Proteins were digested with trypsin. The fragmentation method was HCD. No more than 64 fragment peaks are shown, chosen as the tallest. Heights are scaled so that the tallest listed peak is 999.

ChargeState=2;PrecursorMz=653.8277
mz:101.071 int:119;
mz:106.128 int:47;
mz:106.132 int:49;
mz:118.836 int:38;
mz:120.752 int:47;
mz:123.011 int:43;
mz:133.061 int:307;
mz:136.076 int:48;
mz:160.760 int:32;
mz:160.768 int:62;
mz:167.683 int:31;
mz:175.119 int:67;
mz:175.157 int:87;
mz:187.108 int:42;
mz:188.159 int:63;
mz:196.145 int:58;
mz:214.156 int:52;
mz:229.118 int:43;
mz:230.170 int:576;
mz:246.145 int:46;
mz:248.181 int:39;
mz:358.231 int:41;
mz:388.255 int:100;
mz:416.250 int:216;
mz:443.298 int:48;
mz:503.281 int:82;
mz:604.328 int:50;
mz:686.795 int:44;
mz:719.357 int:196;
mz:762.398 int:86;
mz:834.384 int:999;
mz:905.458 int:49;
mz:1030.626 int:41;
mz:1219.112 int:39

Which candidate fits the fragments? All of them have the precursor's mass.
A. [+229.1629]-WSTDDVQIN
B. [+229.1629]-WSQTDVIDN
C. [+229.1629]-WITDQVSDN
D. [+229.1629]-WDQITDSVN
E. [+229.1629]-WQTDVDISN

Select A ([+229.1629]-WSTDDVQIN).

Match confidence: 99%
Fragment matches: 834.384 is b5, 230.170 is whole tag, 133.061 is y1, 416.250 is b1, 719.357 is b4, 101.071 is immonium Q, 388.255 is a1, 503.281 is b2, 604.328 is b3, 246.145 is y2, 229.118 is y2-NH3